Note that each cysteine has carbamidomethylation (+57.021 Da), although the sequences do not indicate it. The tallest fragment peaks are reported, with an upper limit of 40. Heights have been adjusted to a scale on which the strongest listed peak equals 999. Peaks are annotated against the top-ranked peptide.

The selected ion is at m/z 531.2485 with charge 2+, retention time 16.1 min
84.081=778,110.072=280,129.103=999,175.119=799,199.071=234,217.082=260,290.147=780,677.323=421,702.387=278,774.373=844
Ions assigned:
84.081 → Imm-K-NH3
175.119 → y1
199.071 → b2-H2O
217.082 → b2
290.147 → y2
677.323 → y6
774.373 → y7
Peptide: ESAPSGKDDR (99%)
PTMs: none
Formula: C41H68N14O19
Calculated monoisotopic mass: 1060.4785 Da
Precursor error: +3.7 ppm
Cleavages seen: 5 of 9
Taxon: Mus musculus
Observed mass: 1060.482 Da
Order taken from the database: E1-S2, S5-D8

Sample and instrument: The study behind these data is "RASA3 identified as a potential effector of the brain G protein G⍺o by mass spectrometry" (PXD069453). The sample was prepared from Mus musculus. Experimental condition: material: whole brain lysate immunoprecipitate; treatment: anti-Gαo IP, GTPγS; dose: 100 µM nucleotide; extract: gel plug in-gel tryptic digest. Digestion of the proteins employed trypsin. The mass spectrometer used for acquisition was Q Exactive Plus.